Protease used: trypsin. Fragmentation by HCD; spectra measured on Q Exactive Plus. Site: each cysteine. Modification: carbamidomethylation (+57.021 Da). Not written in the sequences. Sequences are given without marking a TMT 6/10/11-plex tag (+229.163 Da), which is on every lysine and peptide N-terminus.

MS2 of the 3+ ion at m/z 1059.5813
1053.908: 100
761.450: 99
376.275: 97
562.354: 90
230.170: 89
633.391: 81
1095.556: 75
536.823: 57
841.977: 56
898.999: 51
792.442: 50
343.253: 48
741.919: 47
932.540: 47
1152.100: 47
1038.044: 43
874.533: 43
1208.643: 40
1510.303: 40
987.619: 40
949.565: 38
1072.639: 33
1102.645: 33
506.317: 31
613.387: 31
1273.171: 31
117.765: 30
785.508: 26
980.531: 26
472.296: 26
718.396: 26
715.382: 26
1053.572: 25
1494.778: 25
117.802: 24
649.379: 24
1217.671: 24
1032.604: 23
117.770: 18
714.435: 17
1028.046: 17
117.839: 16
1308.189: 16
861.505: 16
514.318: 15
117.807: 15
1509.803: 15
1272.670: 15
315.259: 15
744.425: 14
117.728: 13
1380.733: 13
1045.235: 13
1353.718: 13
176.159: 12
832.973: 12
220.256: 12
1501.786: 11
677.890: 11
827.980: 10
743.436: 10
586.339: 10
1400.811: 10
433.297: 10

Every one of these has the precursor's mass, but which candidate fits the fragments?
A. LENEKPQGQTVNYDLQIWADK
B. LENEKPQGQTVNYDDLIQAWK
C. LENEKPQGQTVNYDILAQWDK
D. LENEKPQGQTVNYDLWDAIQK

Choose B, LENEKPQGQTVNYDDLIQAWK.

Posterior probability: 99%
Assigned peaks:
- 1053.908: precursor-NH3³⁺
- 761.450: y4
- 376.275: y1
- 562.354: y2
- 230.170: tag ion
- 633.391: y3
- 1095.556: b15²⁺
- 536.823: b5²⁺
- 841.977: b11²⁺
- 898.999: b12²⁺
- 792.442: b10²⁺
- 343.253: b1
- 741.919: b9²⁺
- 1152.100: b16²⁺
- 1038.044: b14²⁺
- 874.533: y5
- 1208.643: b17²⁺
- 987.619: y6
- 1072.639: b5
- 1102.645: y7
- 1273.171: b18²⁺ iso1
- 980.531: b13²⁺
- 472.296: b2
- 715.382: b4
- 1053.572: precursor-H2O³⁺
- 1494.778: y10
- 649.379: b7²⁺
- 1217.671: y8
- 1308.189: b19²⁺
- 1272.670: b18²⁺
- 315.259: a1
- 744.425: y4-NH3
- 1380.733: y9
- 832.973: b11-H2O²⁺
- 677.890: b8²⁺
- 743.436: y4-H2O
- 586.339: b3